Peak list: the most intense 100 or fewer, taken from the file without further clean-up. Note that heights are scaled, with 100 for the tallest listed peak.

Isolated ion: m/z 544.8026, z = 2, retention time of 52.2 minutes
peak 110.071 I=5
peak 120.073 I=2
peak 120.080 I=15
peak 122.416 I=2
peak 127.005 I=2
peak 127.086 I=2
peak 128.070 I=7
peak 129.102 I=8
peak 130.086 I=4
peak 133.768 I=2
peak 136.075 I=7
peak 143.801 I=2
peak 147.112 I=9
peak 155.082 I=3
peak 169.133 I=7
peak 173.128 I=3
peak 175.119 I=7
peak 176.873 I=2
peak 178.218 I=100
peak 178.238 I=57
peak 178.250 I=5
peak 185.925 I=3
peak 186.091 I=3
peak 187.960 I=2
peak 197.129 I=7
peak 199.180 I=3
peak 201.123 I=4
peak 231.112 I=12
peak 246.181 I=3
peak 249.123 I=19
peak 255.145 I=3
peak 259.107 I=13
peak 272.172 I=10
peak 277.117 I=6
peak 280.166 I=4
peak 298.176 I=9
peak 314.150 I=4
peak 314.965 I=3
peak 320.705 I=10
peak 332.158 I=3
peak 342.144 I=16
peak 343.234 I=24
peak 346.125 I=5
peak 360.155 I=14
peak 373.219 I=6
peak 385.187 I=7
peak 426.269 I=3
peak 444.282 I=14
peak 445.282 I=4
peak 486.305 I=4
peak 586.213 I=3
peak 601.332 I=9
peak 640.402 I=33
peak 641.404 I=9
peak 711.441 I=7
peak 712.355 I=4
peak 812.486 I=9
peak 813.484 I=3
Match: EFTAPVTPVK - 0.99
Elemental formula: C51H81N11O15
Calculated mass: 1087.5914 Da
Cleavages seen: 7 of 9
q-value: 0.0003
Order not fixed by the main ion series: E1-F2, P5-V6
Explained peaks: 120.080 F immonium, 129.102 y1-18, 130.086 y1-17, 147.112 y1, 246.181 y2, 249.123 a2, 259.107 b2-18, 277.117 b2, 280.166 int(PVT-18), 298.176 int(PVT), 320.705 y6^2+, 343.234 y3, 360.155 b3-18, 426.269 y4-18, 444.282 y4, 445.282 y4 M+1, 640.402 y6, 641.404 y6 M+1, 711.441 y7, 812.486 y8, 813.484 y8 M+1

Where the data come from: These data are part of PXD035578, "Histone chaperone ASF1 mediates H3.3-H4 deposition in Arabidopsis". In terms of species, the sample is from Arabidopsis thaliana. Cleaved with trypsin. Ions fragmented via HCD.